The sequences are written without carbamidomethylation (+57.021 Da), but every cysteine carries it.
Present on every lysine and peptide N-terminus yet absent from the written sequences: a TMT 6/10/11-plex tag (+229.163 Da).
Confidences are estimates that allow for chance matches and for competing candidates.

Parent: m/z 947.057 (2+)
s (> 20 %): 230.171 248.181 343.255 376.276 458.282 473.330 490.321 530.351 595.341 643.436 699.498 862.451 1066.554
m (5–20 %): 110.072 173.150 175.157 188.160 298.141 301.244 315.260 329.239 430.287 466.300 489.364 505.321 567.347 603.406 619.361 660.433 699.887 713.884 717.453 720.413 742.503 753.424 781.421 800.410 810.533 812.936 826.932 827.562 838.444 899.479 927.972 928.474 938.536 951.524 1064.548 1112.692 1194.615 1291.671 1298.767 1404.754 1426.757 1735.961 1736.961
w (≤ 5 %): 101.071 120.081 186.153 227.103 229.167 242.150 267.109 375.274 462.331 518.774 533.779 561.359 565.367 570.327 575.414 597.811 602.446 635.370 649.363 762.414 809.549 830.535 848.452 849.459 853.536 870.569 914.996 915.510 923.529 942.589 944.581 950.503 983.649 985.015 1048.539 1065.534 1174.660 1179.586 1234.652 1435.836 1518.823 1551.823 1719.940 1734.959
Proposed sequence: VEHWGLDQPLLK, 99%
Explained intensity: 46%; Backbone bonds with an ion: 11 of 11; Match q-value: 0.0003; From protein: HLA class II histocompatibility antigen, DP alpha 1 chain (HLA-DPA1, P20036); Residues: 196-207; Species: Homo sapiens; Precursor neutral mass: 1892.099 Da; Residues the ladder does not order: none
Fragment assignments: y1 376.276; y2 489.364; y3 602.446; y4 699.498; y5 827.562; y6 942.589; y8 1112.692; y9 1298.767; y10 1435.836; b1 329.239; b2 458.282; b3 595.341; b4 781.421; b5 838.444; b6 951.524; b7 1066.554; b7 2+ 533.779; b8 1194.615; b8 2+ 597.811; b9 1291.671; b10 1404.754; y5-NH3 810.533; b7-H2O 1048.539; a1 301.244; a2 430.287; a3 567.347; a4 753.424; a6 923.529; precursor-NH3 2+ 938.536; immonium Q 101.071; immonium H 110.072; intact tag 230.171
Further peaks fit a co-eluting peptide: LFIGGLNTETNEK [z=2] - b2 490.321; y2 505.321; b3 603.406; y3 619.361; b4 660.433; b5 717.453; y4 720.413; b6 830.535; y5 849.459; b7 944.581; y6 950.503; y7 1064.548; y9 1234.652; y12 1551.823

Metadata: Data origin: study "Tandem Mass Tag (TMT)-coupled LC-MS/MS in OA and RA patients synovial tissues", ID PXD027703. Sample from Homo sapiens. Conditions of this sample: run type: fraction series; material: synovial tissue; mixed groups: rheumatoid arthritis pools and osteoarthritis pools; extract: high pH reversed-phase peptide fraction. The digest was prepared with trypsin. Fragmentation: HCD; instrument: Q Exactive.